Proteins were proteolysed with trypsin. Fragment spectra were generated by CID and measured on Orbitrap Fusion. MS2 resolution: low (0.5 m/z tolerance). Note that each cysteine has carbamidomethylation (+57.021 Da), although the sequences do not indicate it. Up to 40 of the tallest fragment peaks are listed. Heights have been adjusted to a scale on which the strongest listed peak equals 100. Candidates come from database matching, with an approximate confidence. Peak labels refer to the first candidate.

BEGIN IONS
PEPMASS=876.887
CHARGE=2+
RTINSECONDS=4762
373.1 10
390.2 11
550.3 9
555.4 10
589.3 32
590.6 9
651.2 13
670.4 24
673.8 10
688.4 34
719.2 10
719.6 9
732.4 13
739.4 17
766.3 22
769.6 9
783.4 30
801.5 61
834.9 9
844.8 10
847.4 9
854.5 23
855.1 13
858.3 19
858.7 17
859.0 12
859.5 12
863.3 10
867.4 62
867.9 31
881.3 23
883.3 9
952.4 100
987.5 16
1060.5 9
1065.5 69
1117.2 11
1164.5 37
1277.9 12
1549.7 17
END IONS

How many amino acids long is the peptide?
The peptide has 16 residues.

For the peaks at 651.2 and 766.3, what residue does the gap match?
That is a gap of 115.1, so it matches aspartate (D) (residue mass 115.0).

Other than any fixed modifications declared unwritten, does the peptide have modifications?
No reportable modification.

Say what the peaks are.
373.1: y4-NH3, 390.2: y4, 550.3: y5, 589.3: b5, 651.2: y6, 670.4: b6-H2O, 688.4: b6, 719.6: y13++, 766.3: y7, 783.4: b7-H2O, 801.5: b7, 854.5: b8-H2O, 863.3: y8-H2O, 867.9: precursor-H2O++, 881.3: y8, 952.4: y9, 987.5: b9, 1065.5: y10, 1164.5: y11, 1549.7: b14

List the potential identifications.
1. DTVCIVLADDTCDAGK - confident